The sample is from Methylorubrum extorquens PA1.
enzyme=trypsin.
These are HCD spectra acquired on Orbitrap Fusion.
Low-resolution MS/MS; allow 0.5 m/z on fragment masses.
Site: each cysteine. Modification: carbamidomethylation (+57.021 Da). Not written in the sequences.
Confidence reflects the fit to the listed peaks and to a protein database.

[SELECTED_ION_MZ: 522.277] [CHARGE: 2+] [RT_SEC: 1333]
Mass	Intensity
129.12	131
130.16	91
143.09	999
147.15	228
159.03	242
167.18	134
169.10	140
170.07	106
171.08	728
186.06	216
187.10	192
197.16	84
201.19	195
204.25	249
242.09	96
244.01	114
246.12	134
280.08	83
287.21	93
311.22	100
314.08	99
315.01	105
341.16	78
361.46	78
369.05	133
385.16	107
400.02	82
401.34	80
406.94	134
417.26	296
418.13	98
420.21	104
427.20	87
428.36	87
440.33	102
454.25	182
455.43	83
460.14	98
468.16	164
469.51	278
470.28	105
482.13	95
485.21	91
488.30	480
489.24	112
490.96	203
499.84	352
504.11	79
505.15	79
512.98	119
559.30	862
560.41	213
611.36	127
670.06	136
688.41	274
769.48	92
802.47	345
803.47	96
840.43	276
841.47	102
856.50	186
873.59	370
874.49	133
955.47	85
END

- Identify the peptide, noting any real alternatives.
    GLANEAAGNVK: 99%

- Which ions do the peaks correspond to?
  a2+ 143.09, y6+ 559.30, b2+ 171.08, y5+ 488.30, y9+ 873.59, y8+ 802.47, y4+ 417.26, y7+ 688.41, y1+ 147.15, y6+ isotope 560.41, y2+ 246.12, y9+ isotope 874.49, y1-H2O+ 129.12, y5+ isotope 489.24, y4+ isotope 418.13, y8+ isotope 803.47, b3+ 242.09, b5+ 485.21